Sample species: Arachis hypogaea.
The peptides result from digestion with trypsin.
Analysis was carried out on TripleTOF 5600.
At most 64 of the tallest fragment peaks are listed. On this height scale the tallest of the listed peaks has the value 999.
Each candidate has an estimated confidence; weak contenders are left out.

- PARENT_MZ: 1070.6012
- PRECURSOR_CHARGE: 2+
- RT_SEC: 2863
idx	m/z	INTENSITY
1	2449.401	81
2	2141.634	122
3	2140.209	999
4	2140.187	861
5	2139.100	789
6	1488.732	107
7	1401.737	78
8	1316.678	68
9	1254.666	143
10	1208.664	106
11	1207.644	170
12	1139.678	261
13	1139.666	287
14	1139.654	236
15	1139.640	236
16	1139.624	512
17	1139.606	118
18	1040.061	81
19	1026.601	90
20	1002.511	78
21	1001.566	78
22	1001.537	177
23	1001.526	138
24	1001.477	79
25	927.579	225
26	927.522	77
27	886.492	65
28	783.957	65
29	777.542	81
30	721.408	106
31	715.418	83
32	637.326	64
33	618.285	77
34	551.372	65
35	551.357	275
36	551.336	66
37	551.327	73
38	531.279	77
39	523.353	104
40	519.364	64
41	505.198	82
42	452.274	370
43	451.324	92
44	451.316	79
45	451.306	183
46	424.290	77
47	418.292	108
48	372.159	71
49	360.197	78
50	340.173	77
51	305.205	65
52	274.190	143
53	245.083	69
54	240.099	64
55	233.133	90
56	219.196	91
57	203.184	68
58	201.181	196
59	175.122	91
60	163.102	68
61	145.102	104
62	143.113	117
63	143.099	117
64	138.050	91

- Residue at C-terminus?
  Arginine, i.e. R.

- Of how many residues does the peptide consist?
  Residue count: 16.

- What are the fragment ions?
  y_1 175.122
y_2 274.190
a_1 424.290
b_1 452.274
a_2 523.353
y_4 531.279
b_2 551.357
y_6 715.418
b_4-H2O 721.408
b_5 886.492
y_8 927.579
b_6 1001.526
y_10 1139.640
y_11 1254.666
y_12 1401.737

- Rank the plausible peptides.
  * (+304.21)-FVTSFDPDVIAIQEVR, probability 99%

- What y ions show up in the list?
  y1, y2, y4, y6, y8, y10, y11 and y12.

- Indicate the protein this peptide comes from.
  DNA-(apurinic or apyrimidinic site) endonuclease (Ahy_A03g014006, A0A445DWN8), residues 64 to 79 (shared; other genes: 1).